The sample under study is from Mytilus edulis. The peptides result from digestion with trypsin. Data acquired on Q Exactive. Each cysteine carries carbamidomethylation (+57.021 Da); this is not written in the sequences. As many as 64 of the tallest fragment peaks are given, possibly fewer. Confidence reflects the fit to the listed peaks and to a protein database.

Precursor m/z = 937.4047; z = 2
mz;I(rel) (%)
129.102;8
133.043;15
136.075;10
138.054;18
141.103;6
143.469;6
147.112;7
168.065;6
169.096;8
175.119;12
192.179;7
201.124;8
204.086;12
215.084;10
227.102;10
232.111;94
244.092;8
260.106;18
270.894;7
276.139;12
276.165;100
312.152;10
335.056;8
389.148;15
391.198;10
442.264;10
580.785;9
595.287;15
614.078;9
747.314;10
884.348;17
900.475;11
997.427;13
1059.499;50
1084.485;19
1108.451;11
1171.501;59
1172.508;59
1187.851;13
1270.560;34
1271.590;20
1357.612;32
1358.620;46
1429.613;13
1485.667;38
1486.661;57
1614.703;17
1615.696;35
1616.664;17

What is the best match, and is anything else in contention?
CVEGASVSSICEFGDTR
Conf.: 0.99
Close rivals: none

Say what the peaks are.
133.043 is a1; 175.119 is y1; 201.124 is int. SI; 232.111 is a2; 260.106 is b2; 276.165 is y2; 389.148 is b3; 391.198 is y3; 595.287 is y5; 884.348 is y7; 997.427 is y8; 1084.485 is y9; 1171.501 is y10; 1172.508 is y10 iso1; 1270.560 is y11; 1357.612 is y12; 1358.620 is y12 iso1; 1485.667 is y14; 1486.661 is y14 iso1; 1614.703 is y15

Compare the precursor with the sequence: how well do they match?
Taking 937.4064 as the calculated m/z, the error equals -1.8 ppm.

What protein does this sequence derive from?
Proliferation-associated protein 2G4,Proliferation-associated protein A,Curved DNA-binding protein,ERBB-3 BINDING PROTEIN 1 (MEDL_14634, A0A8S3QZ18), residues 38 to 54.

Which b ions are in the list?
b2 and b3.